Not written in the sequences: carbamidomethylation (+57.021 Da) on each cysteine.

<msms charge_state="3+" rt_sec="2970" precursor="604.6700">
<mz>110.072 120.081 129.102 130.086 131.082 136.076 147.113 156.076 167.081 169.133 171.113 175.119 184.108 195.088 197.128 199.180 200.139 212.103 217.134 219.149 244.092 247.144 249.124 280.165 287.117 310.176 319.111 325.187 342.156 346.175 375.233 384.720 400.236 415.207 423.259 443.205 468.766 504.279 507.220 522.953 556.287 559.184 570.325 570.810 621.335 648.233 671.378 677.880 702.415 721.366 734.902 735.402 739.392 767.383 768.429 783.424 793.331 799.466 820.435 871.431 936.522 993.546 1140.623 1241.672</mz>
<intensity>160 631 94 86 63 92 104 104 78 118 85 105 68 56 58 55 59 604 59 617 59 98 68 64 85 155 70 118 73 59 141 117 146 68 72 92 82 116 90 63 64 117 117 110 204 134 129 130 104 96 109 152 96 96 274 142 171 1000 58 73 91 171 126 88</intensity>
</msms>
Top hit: FVPNITFGHPVVESLR, 90%
Modified residues: none
Calculated mass: 1810.9730 Da
Mass error: +8.4 ppm
Bonds covered: 12 of 15
Observed mass: 1810.988 Da
Fragment annotation:
y1 +R	175.12
y3 +SL	375.23
y4 +E	504.28
y6 +VV	702.42
y7 +P	799.47
y7++	400.24
y8 +H	936.52
y8++	468.77
y9 +G	993.55
y10 +F	1140.62
y10++	570.81
y11 +T	1241.67
y11++	621.34
y12++ +I	677.88
y13++ +N	734.90
y14++ +P	783.42
b2 +FV	247.14
a2	219.15
internal VP-CO	169.13
internal PN-CO	184.11
internal GH	195.09
internal VP	197.13
internal PN	212.10
internal TF	249.12
internal PNI	325.19
internal FGH	342.16
internal TFGH	443.21
immonium H	110.07
immonium F	120.08
y13++ isotope	735.40

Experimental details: Sample origin: Homo sapiens. The fragments were produced by HCD.